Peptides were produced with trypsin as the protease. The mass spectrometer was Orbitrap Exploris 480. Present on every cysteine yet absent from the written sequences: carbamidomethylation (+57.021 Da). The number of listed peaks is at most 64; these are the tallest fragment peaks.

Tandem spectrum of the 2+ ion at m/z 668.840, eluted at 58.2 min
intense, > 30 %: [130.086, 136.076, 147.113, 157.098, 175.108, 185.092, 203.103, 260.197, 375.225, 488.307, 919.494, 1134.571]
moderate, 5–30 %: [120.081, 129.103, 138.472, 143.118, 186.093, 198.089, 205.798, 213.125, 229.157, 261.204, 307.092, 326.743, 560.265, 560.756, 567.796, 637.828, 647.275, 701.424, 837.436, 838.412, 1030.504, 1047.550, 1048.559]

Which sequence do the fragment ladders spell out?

The precursor's neutral mass is 1335.665 Da, given m/z 668.840 and charge 2+.

Start at 19.018 (water plus a proton) and follow the y series from the C-terminus:
y1 147.113: +128.095 = K
y2 260.197: +113.084 = L/I
y3 375.225: +115.028 = D
y4 488.307: +113.082 = L/I
y6 701.424: +213.117 = a gap that could be G + R, or N + V
y 919.494: +218.070 = a gap that could be A + M(+15.99), or M + S
y 1047.550: +128.056 = Q
y 1134.571: +87.021 = S
Spacing between the final y ion and MH+: 202.10 = tentatively T + T

The steps fix [202.10]SQ[218.070][213.117]LDLK, where a mass stands for residues that they leave open. Any L could be I.

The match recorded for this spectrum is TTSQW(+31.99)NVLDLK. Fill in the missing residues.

202.10: TT, 202.095 by calculation
218.070: W(+31.99), 218.069 by calculation
213.117: NV, 213.111 by calculation
Peptide mass: 1335.667 Da (calculated).

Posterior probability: 0.90
Peak assignments: y1-H2O at 129.103; y1-NH3 at 130.086; y1 at 147.113; a2 at 175.108; b2-H2O at 185.092; b2 at 203.103; y2 at 260.197; y3 at 375.225; y4 at 488.307; y9++ at 567.796; y6 at 701.424; y7 at 919.494; y8 at 1047.550; y8 iso1 at 1048.559; y9 at 1134.571